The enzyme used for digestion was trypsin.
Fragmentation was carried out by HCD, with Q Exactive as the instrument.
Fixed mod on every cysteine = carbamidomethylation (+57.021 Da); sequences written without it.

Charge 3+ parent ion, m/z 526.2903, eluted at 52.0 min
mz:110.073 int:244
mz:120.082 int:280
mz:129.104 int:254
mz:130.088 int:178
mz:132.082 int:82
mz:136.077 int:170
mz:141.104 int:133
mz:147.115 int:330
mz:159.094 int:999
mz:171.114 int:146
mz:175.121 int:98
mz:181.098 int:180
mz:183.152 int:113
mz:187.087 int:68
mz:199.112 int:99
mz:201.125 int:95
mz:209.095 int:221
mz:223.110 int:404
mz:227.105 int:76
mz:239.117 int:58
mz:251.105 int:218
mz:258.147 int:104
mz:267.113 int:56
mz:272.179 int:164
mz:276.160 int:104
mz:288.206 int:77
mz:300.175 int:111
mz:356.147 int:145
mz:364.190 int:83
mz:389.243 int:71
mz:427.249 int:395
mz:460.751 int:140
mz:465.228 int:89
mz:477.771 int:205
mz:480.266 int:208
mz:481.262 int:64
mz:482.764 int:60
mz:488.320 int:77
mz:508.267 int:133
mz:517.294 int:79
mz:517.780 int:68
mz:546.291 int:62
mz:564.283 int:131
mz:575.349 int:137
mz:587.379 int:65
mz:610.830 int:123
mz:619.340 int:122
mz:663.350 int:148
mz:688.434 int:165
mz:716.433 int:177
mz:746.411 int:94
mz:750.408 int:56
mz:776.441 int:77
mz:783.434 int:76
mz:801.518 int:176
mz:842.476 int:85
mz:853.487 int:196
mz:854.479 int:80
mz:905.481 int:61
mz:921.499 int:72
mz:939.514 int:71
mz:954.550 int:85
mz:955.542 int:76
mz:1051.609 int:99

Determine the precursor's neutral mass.
The m/z less the proton mass (1.00728), all multiplied by 3, is 1575.849 Da.

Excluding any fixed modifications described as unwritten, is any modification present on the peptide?
Modifications to report: none.

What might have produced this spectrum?
EPLWPTHEVVLEK
ID confidence: very high

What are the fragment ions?
- imm H, 110.073
- y1-H2O, 129.104
- y1-NH3, 130.088
- y1, 147.115
- imm W, 159.094
- a2, 199.112
- b2-H2O, 209.095
- b2, 227.105
- internal-TH, 239.117
- y2-H2O, 258.147
- internal-HE, 267.113
- internal-LW-CO, 272.179
- y2, 276.160
- internal-LW, 300.175
- y3, 389.243
- y7++, 427.249
- y8++, 477.771
- y4, 488.320
- b4-H2O, 508.267
- y9-H2O++, 517.294
- y9-NH3++, 517.780
- internal-PTHEV, 564.283
- y5, 587.379
- y10-NH3++, 610.830
- y10++, 619.340
- internal-PTHEVV, 663.350
- y6, 716.433
- y7, 853.487
- y8, 954.550
- y9, 1051.609

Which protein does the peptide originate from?
Bromodomain adjacent to zinc finger domain protein 2A (BAZ2A, Q9UIF9), residues 1604 to 1616.